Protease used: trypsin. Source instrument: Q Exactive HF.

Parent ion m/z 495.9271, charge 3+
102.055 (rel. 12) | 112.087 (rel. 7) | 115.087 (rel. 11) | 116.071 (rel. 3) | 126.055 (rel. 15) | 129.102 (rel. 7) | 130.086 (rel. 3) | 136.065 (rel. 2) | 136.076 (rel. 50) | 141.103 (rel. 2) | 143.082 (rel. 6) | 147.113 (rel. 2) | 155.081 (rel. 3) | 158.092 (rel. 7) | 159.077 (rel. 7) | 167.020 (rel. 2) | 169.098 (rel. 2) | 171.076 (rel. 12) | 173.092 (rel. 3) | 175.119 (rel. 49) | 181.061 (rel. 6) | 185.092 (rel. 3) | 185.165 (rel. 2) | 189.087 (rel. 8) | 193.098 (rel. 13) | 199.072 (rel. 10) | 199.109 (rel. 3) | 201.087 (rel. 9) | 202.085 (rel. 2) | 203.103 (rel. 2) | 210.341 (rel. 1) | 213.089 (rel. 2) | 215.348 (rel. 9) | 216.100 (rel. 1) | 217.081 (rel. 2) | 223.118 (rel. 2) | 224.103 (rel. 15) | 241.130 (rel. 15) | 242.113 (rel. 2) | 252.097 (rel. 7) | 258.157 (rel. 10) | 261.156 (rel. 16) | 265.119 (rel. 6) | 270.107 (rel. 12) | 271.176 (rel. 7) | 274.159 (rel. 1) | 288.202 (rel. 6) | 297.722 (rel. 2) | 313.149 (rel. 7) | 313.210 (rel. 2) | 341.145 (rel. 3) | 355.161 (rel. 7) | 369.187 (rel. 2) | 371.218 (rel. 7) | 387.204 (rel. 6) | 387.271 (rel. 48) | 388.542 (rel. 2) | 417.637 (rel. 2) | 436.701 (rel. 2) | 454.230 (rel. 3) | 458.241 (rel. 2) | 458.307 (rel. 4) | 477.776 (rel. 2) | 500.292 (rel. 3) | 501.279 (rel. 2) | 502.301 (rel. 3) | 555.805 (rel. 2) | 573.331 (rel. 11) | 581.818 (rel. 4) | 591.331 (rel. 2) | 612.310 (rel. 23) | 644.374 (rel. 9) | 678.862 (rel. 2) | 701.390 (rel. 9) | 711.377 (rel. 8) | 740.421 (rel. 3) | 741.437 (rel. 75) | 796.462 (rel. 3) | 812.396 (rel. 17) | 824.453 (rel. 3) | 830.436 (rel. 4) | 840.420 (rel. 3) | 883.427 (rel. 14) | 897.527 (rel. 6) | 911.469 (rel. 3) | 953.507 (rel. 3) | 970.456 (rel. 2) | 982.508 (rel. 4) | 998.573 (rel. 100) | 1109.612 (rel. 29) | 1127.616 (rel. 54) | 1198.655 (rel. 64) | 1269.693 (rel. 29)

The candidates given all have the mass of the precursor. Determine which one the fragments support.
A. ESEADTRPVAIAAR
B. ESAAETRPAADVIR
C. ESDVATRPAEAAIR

Choose B, ESAAETRPAADVIR.

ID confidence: 99%
Ions assigned: 102.055 [a_1]; 112.087 [R-NH3 immonium]; 115.087 [int. AA-CO]; 141.103 [int. PA-CO]; 143.082 [int. AA]; 158.092 [y_1-NH3]; 159.077 [int. SA]; 169.098 [int. PA]; 173.092 [int. AE-CO]; 175.119 [y_1]; 189.087 [a_2]; 199.072 [b_2-H2O]; 201.087 [int. AE]; 217.081 [b_2]; 258.157 [int. TR]; 270.107 [b_3-H2O]; 271.176 [y_2-NH3]; 288.202 [y_2]; 341.145 [b_4-H2O]; 355.161 [int. PAAD]; 371.218 [y_7++]; 387.271 [y_3]; 454.230 [int. PAADV]; 502.301 [y_4]; 555.805 [y_10-NH3++]; 573.331 [y_5]; 644.374 [y_6]; 678.862 [y_13++]; 897.527 [y_8]; 998.573 [y_9]; 1109.612 [y_10-H2O]; 1127.616 [y_10]; 1198.655 [y_11]; 1269.693 [y_12]